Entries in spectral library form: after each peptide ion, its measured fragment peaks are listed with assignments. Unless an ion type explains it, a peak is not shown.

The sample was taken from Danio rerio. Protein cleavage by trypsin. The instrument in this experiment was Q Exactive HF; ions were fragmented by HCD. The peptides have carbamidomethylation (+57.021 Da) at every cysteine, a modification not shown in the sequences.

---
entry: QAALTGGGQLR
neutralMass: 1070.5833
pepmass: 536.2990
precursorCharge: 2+
mz: [872.493,801.455,688.373,587.326,530.297,271.141,200.104,182.094,175.119,172.108]
ab: [384,389,999,709,199,266,178,131,234,149]
ion: ["y9","y8","y7","y6","y5","b3","b2","b2-H2O","y1","a2"]
Estimated confidence: near certain, 99%